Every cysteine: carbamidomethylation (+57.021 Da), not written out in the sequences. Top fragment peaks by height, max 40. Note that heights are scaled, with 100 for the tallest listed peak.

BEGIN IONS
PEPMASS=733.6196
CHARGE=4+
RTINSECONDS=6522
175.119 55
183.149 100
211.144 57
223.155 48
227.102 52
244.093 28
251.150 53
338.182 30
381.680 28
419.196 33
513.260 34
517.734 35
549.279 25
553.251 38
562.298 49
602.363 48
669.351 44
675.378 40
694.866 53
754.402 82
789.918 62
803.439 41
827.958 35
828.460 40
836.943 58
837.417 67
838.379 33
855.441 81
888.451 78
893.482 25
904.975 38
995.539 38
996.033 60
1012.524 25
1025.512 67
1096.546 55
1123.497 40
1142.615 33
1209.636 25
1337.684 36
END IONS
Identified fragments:
y1	175.119
y6	602.363
y9	888.451
y10	1025.512
y10 2+	513.260
y11	1096.546
y12	1209.636
y14	1337.684
y14 2+	669.351
y16 2+	754.402
y17 2+	789.918
y18 2+	855.441
y19 2+	904.975
y22 2+	1012.524
b2	251.150
b3	338.182
b6	549.279
b10 2+	419.196
b9-H2O 2+	381.680
b13-H2O 2+	517.734
b14-H2O 2+	553.251
a2	223.155
Interpretation: HISPGGSSGGAGSAVMAGIGALAHGNDIGGSLR (confidence 99%)
Error: +2.6 ppm | Backbone bonds with an ion: 16 of 32 | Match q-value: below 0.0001 | Protein match: Amidase family protein (SPO2938, Q5LPB0) | Protein positions: 151-183 | Species: Ruegeria pomeroyi
Further peaks fit a co-eluting peptide: TVGNFQAPELPEIQLSATQR [z=3] - y5 562.298, y6 675.378, y7 803.439, y10 1142.615

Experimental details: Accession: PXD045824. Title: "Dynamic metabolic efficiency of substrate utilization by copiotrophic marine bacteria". The study covers Alteromonas macleodii and Ruegeria pomeroyi DSS-3. Conditions of this sample: strain: DSS-3; material: cells; medium: glucose + acetate. Digestion: trypsin. MS/MS acquired on Orbitrap Fusion.